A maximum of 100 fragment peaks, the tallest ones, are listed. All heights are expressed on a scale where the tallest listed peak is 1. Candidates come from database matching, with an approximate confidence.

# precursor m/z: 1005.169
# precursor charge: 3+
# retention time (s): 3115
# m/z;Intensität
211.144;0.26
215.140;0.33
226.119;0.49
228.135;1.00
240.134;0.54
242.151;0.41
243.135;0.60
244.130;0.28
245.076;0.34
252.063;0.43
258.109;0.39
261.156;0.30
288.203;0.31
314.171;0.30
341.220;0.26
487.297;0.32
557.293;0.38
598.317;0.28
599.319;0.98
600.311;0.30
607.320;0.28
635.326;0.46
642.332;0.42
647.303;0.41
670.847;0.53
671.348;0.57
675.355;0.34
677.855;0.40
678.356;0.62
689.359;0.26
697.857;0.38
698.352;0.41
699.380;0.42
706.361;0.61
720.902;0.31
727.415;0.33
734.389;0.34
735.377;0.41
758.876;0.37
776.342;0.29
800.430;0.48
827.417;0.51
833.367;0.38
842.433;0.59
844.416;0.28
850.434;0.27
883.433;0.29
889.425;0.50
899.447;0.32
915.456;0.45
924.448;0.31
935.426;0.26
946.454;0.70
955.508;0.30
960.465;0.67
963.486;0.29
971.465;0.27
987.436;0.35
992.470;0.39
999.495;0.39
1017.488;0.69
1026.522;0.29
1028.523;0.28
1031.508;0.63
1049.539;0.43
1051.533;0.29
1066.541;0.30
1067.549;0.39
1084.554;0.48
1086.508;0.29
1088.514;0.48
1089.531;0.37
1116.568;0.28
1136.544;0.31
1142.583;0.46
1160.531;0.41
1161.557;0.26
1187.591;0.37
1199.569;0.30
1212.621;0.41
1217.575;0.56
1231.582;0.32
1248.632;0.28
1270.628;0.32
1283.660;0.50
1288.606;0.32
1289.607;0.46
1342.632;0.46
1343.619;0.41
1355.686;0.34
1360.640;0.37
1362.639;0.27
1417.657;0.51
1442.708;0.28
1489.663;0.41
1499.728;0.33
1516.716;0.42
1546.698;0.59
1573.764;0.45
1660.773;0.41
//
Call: RLEAEKDELQAALEEAEAALE[+57.0215]QEENK (possible, 45%); alternatively RLEAEKDELQAALE[+57.0215]EAEAALEQEENK (unlikely, 10%); alternatively RLEAEKDELQAALEEAE[+57.0215]AALEQEENK (unlikely, 10%)
Annotation for the leading candidate:
599.319,b5+
946.454,y7+
1017.488,y8+
678.356,b12++ 13C
842.433,b7+
1546.698,y13+
1217.575,y10+
1417.657,y12+
1283.660,b11+
1088.514,y9+
1084.554,b9+
1289.607,y11+ 13C
642.332,b11++
1212.621,b10+
647.303,y5+
677.855,b12++
999.495,p-NH3+++
1067.549,b9-NH3+
833.367,y6+
734.389,b13++
727.415,b6+
1288.606,y11+
261.156,y2+
1066.541,b9-H2O+
1199.569,y10-H2O+
314.171,internal LEA
963.486,b17++
1086.508,y19++
244.130,y2-NH3+
971.465,b8+

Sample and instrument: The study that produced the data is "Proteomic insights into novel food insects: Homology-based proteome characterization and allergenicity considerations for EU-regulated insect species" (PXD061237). Conditions of this sample: material: dried whole insect powder. Digestion enzyme: trypsin. Spectra from Q Exactive HF.